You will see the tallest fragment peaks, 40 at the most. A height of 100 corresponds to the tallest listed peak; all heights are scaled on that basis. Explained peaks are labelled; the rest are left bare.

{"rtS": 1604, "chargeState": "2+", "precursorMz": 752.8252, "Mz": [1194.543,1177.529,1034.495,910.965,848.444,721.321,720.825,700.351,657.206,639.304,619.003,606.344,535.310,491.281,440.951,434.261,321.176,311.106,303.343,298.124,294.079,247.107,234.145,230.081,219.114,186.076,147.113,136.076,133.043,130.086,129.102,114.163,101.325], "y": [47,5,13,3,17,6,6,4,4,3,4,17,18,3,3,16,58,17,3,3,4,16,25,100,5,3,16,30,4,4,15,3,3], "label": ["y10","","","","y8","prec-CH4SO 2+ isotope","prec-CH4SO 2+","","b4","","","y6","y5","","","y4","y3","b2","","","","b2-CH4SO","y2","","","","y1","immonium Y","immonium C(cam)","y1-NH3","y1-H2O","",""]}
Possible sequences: {"YM[Oxidation]C[Carbamidomethyl]E[Carbamidomethyl]NQATISSK": "fairly high, 90%"}
Modified residues: oxidation on M2, carbamidomethylation on C3 and carbamidomethylation on E4
Error: +1.6 ppm
Protein: Albumin (Alb, P07724)
Residues: 287-298

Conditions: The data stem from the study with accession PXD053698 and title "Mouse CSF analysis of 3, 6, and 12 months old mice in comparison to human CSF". Organisms in this study: Homo sapiens and Mus musculus. Sample details: material: cerebrospinal fluid. Protease: trypsin. Spectra were acquired by HCD fragmentation; the instrument was Q Exactive.